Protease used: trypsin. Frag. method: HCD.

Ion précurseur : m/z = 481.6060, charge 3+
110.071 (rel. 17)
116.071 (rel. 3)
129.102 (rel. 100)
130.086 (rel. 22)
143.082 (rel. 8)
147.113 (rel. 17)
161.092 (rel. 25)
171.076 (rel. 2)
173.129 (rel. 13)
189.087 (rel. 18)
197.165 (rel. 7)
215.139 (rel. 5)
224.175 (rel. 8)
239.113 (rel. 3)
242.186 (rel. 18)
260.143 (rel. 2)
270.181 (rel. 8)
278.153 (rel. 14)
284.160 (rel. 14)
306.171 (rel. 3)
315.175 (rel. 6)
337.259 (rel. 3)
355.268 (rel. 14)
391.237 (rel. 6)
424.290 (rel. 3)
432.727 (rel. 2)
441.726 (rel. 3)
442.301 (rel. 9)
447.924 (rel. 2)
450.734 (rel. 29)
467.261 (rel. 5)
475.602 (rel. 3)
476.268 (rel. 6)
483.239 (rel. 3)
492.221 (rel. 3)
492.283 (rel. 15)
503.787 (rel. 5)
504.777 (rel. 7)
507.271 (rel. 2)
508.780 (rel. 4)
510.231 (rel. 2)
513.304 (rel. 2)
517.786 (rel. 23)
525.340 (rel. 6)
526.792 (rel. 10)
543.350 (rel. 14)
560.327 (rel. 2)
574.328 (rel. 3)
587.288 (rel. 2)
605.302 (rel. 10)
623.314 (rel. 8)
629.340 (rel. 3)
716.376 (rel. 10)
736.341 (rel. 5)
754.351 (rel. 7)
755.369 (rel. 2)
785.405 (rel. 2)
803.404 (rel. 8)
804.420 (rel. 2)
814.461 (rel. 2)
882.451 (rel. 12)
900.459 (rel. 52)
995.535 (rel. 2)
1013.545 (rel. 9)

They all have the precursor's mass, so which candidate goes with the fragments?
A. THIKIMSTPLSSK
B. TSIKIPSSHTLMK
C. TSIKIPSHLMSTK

Answer: B (TSIKIPSSHTLMK). Matched b and y ions stand at 3 for A, 17 for B and 9 for C.

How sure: 99%
Matched peaks: 147.11 [y1], 278.15 [y2], 391.24 [y3], 492.28 [y4], 629.34 [y5], 315.18 [y5++], 716.38 [y6], 803.40 [y7], 900.46 [y8], 450.73 [y8++], 1013.55 [y9], 507.27 [y9++], 447.92 [y12+++], 189.09 [b2], 543.35 [b5], 814.46 [b8], 476.27 [b9++], 526.79 [b10++], 129.10 [y1-H2O], 130.09 [y1-NH3], 260.14 [y2-H2O], 306.17 [y5-H2O++], 785.41 [y7-H2O], 882.45 [y8-H2O], 441.73 [y8-H2O++], 995.54 [y9-H2O], 171.08 [b2-H2O], 284.16 [b3-H2O], 525.34 [b5-H2O], 467.26 [b9-H2O++], 517.79 [b10-H2O++], 574.33 [b11-H2O++], 161.09 [a2], 475.60 [precursor-H2O+++], 215.14 [TL internal], 239.11 [HT internal], 242.19 [IK internal], 355.27 [IKI internal], 442.30 [SIKI internal], 483.24 [HTLM internal], 510.23 [PSSHT internal], 623.31 [PSSHTL internal], 110.07 [immonium H]